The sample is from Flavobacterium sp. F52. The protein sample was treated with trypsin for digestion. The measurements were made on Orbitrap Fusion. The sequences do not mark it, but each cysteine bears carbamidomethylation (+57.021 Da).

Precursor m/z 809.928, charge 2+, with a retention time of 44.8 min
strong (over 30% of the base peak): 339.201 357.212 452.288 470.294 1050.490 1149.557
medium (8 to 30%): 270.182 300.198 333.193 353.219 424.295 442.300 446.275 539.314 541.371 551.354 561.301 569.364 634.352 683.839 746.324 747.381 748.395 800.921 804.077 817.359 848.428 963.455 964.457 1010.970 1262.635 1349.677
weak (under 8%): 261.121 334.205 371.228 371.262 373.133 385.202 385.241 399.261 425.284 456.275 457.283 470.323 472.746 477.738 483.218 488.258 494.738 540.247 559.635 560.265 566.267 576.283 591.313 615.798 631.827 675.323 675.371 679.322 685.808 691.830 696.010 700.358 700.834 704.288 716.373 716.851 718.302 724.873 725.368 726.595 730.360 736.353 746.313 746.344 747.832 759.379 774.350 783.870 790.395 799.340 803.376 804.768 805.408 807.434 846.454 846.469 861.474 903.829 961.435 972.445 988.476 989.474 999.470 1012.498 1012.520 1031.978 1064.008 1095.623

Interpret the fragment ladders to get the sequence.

The precursor is at m/z 809.928, its charge is 2+, and its neutral mass is 1617.841 Da.

y series from the C-terminal end, starting value H2O + H+ (19.018):
y2 333.193: +314.175 = a gap that could be K + W
y3 446.275: +113.082 = L/I
y4 561.301: +115.026 = D
y5 747.381: +186.080 = W
y6 848.428: +101.047 = T
y7 963.455: +115.027 = D
y8 1050.490: +87.035 = S
y9 1149.557: +99.067 = V
y10 1262.635: +113.078 = L/I
y11 1349.677: +87.042 = S
Last y ion to MH+: 269.17 = a gap that could be L/I + R

b series (read from the N-terminus; start 1.007, a proton):
b(n) 270.182: +269.175 = a gap that could be L/I + R
b(n) 357.212: +87.030 = S
b(n) 470.294: +113.082 = L/I
b(n) 569.364: +99.070 = V

So far the sequence reads <269.175>SLVSDTWDL<314.175>, with masses in place of the unread parts. Any L could be I.

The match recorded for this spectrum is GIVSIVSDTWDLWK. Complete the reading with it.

- GIV: calculated 269.174, observed 269.175
- WK: calculated 314.174, observed 314.175
The whole peptide comes to 1617.840 Da, against 1617.841 measured.

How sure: firm
Ion assignments:
m/z 1050.490: y8+
m/z 1149.557: y9+
m/z 339.201: b4-H2O+
m/z 452.288: b5-H2O+
m/z 357.212: b4+
m/z 470.294: b5+
m/z 964.457: y7+ iso1
m/z 963.455: y7+
m/z 333.193: y2+
m/z 569.364: b6+
m/z 747.381: y5+
m/z 541.371: a6+
m/z 551.354: b6-H2O+
m/z 1262.635: y10+
m/z 848.428: y6+
m/z 561.301: y4+
m/z 270.182: b3+
m/z 442.300: a5+
m/z 1349.677: y11+
m/z 800.921: prec-H2O++
m/z 446.275: y3+
m/z 631.827: y10++
m/z 724.873: y12++
m/z 730.360: y5-NH3+
m/z 399.261: internal VSIV